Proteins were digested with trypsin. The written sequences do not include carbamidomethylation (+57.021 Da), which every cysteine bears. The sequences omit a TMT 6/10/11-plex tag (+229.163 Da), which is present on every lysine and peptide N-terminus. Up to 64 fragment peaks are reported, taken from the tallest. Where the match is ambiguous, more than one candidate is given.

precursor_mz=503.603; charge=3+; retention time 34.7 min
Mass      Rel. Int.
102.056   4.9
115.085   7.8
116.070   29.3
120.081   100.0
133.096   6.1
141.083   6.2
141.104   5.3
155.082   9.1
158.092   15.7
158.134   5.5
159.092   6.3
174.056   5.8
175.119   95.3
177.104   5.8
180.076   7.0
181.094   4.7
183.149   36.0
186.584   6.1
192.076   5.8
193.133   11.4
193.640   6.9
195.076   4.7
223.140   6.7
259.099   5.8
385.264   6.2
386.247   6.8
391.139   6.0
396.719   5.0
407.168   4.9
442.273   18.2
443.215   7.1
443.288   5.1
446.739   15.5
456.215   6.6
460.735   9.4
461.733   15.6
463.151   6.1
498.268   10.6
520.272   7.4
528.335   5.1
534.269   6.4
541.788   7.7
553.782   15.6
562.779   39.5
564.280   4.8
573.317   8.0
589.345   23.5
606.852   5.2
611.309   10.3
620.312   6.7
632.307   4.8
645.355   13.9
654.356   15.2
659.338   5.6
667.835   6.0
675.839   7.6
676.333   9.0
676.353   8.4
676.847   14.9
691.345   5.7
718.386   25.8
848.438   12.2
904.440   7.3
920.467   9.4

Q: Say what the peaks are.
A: 175.119 y1, 193.133 y3++, 442.273 y4, 589.345 y5, 718.386 y6, 193.640 b1++, 920.467 b5, 460.735 b5++, 534.269 b6++, 562.779 b7++, 611.309 b8++, 158.092 y1-NH3, 645.355 b3-NH3, 553.782 b7-H2O++, 659.338 b9-NH3++, 155.082 int. GP, 102.056 immonium E, 120.081 immonium F

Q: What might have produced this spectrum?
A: REFEEFGPIR
Confidence in the match: 99%

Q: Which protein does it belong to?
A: RRM domain-containing protein (HaLaN_17764, A0A699ZPF3, Haematococcus lacustris), residues 188 to 197; it is shared, with other genes numbering 1.

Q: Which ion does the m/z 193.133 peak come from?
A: What appears at m/z 193.133 is y3++, namely the last 3 residues (PIR), charge 2+.